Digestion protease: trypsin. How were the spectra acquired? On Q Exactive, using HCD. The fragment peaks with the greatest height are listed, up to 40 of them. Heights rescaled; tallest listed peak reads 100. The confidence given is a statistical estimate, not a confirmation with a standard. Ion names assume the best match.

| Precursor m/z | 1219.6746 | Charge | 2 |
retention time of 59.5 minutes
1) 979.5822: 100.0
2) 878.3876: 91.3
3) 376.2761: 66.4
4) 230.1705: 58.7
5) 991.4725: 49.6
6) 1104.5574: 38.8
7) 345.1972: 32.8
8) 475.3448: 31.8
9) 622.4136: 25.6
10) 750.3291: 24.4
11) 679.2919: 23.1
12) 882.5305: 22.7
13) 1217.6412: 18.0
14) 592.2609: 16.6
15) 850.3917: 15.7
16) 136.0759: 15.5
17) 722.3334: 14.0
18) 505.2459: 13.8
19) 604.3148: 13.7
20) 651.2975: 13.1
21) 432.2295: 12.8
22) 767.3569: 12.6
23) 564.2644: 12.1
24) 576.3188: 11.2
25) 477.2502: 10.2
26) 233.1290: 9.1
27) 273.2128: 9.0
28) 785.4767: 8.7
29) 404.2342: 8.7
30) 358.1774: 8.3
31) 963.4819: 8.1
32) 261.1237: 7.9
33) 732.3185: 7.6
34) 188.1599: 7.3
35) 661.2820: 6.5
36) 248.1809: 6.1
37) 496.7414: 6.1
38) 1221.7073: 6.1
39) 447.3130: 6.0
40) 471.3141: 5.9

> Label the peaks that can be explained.
136.0759 [imm(Y)] | 230.1705 [tag ion] | 233.1290 [int. PY-CO] | 261.1237 [int. PY] | 345.1972 [b(1)] | 358.1774 [int. PPY] | 376.2761 [y(1)] | 404.2342 [a(2)] | 432.2295 [b(2)] | 475.3448 [y(2)] | 505.2459 [int. PPYF] | 564.2644 [a(3)] | 592.2609 [b(3)] | 604.3148 [int. PPYFV] | 622.4136 [y(3)] | 651.2975 [a(4)] | 661.2820 [b(4)-H2O] | 679.2919 [b(4)] | 722.3334 [a(5)] | 732.3185 [b(5)-H2O] | 750.3291 [b(5)] | 785.4767 [y(4)] | 850.3917 [a(6)] | 878.3876 [b(6)] | 882.5305 [y(5)] | 963.4819 [a(7)] | 979.5822 [y(6)] | 991.4725 [b(7)] | 1104.5574 [b(8)] | 1217.6412 [b(9)] | 1221.7073 [y(8)]

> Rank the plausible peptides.
[TMT6plex]-DSC[Carbamidomethyl]SAQILILEPPYFVK[TMT6plex] (very strong, 99%)

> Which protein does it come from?
Titin (Ttn, A2ASS6), residues 8837 to 8853.

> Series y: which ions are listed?
y1, y2, y3, y4, y5, y6 and y8.